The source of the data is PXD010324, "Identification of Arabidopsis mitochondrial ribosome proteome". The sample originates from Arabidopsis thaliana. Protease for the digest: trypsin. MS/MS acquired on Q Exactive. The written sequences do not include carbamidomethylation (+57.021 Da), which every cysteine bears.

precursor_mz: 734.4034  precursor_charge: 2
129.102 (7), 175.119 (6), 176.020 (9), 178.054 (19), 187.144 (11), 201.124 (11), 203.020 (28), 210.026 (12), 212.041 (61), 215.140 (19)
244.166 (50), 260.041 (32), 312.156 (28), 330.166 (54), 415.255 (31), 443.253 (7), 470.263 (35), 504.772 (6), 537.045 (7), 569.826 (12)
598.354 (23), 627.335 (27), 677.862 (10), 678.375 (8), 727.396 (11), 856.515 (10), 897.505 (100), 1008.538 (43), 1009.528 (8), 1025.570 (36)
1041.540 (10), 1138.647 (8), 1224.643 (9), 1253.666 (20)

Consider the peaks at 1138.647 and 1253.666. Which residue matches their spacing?
Between the peaks lies a gap of 115.019, matching aspartate (D), for which the residue mass is 115.027.

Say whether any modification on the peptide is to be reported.
Negative.

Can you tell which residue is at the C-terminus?
Lysine (K)

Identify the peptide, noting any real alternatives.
{"ITDIQGIEKPEPK": "99%"}

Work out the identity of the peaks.
129.102  y(1)-18
187.144  a(2)
215.140  b(2)
244.166  y(2)
312.156  b(3)-18
330.166  b(3)
415.255  a(4)
443.253  b(4)
470.263  y(4)
504.772  y(9)-17(2+)
569.826  y(10)(2+)
598.354  y(5)
627.335  y(11)(2+)
677.862  y(12)(2+)
727.396  y(6)
897.505  y(8)
1008.538  y(9)-17
1025.570  y(9)
1138.647  y(10)
1224.643  b(11)
1253.666  y(11)

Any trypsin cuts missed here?
No, none.